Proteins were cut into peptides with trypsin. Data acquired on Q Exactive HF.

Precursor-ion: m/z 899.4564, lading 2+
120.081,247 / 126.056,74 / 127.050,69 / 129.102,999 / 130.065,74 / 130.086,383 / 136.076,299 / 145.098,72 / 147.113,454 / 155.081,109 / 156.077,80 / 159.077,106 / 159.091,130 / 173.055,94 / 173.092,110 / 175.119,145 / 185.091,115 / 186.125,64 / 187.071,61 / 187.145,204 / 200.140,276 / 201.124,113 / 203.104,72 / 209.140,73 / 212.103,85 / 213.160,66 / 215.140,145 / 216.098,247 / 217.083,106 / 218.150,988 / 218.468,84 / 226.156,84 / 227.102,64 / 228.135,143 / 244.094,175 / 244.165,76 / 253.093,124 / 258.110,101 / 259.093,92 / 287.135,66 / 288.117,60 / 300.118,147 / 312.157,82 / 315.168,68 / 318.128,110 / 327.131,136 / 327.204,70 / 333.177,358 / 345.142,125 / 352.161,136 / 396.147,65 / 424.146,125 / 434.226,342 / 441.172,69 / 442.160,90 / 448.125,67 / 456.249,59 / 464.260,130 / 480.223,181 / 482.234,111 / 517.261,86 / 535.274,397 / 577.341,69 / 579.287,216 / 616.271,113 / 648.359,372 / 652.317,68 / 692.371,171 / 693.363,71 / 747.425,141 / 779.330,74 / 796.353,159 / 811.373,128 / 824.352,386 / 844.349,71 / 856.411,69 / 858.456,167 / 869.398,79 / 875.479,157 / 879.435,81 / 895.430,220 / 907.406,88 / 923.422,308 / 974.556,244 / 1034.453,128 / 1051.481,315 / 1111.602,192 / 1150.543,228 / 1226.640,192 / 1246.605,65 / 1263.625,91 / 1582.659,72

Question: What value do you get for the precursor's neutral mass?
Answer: 1796.898 Da, found by subtracting 1.00728 from the m/z and multiplying the difference by 2.

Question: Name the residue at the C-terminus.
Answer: K, lysine.

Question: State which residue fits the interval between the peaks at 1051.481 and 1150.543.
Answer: For a gap of 99.062, the match is valine (V), with residue mass 99.068.

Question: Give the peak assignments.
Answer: y1 +K = 147.113, y2 +A = 218.150, y3 +D = 333.177, y4 +T = 434.226, y5 +T = 535.274, y6 +L = 648.359, y7 +V = 747.425, y8 +Q = 875.479, y9 +V = 974.556, y10 +H = 1111.602, y11 +D = 1226.640, b2 +GD = 173.055, b3 +A = 244.094, b4 +T = 345.142, b8 = 824.352, b9 +V = 923.422, b10 +Q = 1051.481, b11 +V = 1150.543, b12 +L = 1263.625, y1-18 = 129.102, y1-17 = 130.086, y2-18 = 200.140, y2-17 = 201.124, y3-18 = 315.168, y5-18 = 517.261, y8-17 = 858.456, b4-18 = 327.131, b5-18 = 441.172, b5-17 = 442.160, b10-17 = 1034.453, b12-17 = 1246.605, a3 = 216.098, a9 = 895.430, int(AT-28) = 145.098, int(AT-18) = 155.081, int(DA-28) = 159.077, int(AT) = 173.092, int(TT-18) = 185.091, int(DA) = 187.071, int(LT-28) = 187.145, int(TT) = 203.104, int(VL) = 213.160, int(LT) = 215.140, int(TD) = 217.083, int(NL) = 228.135, int(DH) = 253.093, int(ATN) = 287.135, int(DAT) = 288.117, int(TTD-18) = 300.118, int(TTD) = 318.128, int(VQV) = 327.204, int(DHV) = 352.161, int(HVQV) = 464.260, int(NLDH) = 480.223

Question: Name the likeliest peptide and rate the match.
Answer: GDATNLDHVQVLTTDAK
P(correct): 0.99

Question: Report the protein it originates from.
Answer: Extracellular matrix protein, putative (AFUA_8G05410, Q4WC79, Aspergillus fumigatus), residues 57 to 73.